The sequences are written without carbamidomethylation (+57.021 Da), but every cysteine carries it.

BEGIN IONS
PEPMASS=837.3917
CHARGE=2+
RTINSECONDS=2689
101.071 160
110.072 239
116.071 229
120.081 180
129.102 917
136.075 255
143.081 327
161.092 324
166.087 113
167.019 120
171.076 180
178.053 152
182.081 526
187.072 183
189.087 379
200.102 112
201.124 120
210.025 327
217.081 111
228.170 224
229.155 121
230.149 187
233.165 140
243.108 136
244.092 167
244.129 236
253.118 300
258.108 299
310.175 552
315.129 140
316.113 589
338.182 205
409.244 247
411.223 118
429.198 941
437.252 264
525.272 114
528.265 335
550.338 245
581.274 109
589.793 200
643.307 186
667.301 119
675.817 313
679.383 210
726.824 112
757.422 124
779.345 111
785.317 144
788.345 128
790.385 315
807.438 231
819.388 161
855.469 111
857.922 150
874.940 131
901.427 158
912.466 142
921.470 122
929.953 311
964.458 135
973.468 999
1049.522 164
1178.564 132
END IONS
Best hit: ISHVLEQNQEGDAAY
Posterior probability: 99%
Modified residues: none
Chemical formula: C71H108N20O27
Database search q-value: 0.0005
Protein match: Methylglutaconyl-CoA hydratase, mitochondrial (AUH, Q13825)
Protein positions: 254-268
Species: Homo sapiens
Observed mass: 1672.769 Da
Residues whose order the peaks leave open: I1-S2, G11-D12
Identified fragments:
mz,ion
182.081,y1
675.817,b12++
253.118,y2
258.108,int. DAA
437.252,b4
136.075,immonium Y
550.338,b5
110.072,immonium H
807.438,b7
679.383,b6
338.182,b3
589.793,b10++
244.092,int. GDA
1049.522,b9
101.071,immonium Q
315.129,int. QEG
1178.564,b10
921.470,b8
201.124,b2
667.301,b12-NH3++
525.272,b9++
581.274,b10-NH3++

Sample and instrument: The material is from Homo sapiens. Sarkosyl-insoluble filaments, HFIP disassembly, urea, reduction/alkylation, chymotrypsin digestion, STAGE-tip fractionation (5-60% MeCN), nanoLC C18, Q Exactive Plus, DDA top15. The sample: material: prefrontal cortex, sarkosyl-insoluble filament extract; clinical group: FTLD-TDP type C; extract: sarkosyl-insoluble, chymotrypsin digest; fraction: 1. enzyme=chymotrypsin. MS2 spectra: HCD, acquired on Q Exactive Plus.